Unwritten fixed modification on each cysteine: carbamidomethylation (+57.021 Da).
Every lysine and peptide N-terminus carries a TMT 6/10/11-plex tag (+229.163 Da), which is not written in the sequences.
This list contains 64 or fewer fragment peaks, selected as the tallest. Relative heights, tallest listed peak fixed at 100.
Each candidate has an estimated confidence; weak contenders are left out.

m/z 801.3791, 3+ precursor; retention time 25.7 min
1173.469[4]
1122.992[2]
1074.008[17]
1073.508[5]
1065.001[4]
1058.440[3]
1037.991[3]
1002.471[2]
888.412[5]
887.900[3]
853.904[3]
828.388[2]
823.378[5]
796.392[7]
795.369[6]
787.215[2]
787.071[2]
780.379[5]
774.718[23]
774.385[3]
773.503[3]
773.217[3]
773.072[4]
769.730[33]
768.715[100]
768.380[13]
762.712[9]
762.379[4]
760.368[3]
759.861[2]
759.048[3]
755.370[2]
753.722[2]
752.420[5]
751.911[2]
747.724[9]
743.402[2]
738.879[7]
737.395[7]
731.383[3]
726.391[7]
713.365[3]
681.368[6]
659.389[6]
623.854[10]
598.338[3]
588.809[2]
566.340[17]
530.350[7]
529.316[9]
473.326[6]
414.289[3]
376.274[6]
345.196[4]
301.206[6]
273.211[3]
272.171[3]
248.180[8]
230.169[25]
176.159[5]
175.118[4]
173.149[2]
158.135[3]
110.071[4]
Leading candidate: ALDS[+79.9663]DDDDDKDEGPK
Certainty: confident
Share of listed intensity explained: 54% | Bonds covered: 13 of 14 | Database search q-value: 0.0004 | Taxon: Danio rerio
Assignments: 376.274 -> y1 | 473.326 -> y2 | 530.350 -> y3 | 659.389 -> y4 | 566.340 -> y6^2+ | 623.854 -> y7^2+ | 681.368 -> y8^2+ | 738.879 -> y9^2+ | 796.392 -> y10^2+ | 853.904 -> y11^2+ | 301.206 -> b1 | 414.289 -> b2 | 529.316 -> b3 | 888.412 -> y12-H3PO4^2+ | 1002.471 -> y14-H3PO4^2+ | 598.338 -> b4-H3PO4 | 713.365 -> b5-H3PO4 | 828.388 -> b6-H3PO4 | 1058.440 -> b8-H3PO4 | 1173.469 -> b9-H3PO4 | 823.378 -> b11-H3PO4^2+ | 887.900 -> b12-H3PO4^2+ | 273.211 -> a1 | 768.715 -> precursor-H3PO4^3+ | 795.369 -> precursor-H2O^3+ | 230.169 -> tag ion

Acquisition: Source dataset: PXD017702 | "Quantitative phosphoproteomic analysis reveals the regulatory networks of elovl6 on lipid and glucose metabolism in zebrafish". The sample under study is from Danio rerio. Sample details: material: liver; extract: IMAC phosphopeptide enrichment; tmt mix: wild type and elovl6 knockout livers. Digested with trypsin. MS2 spectra: HCD, acquired on Q Exactive Plus.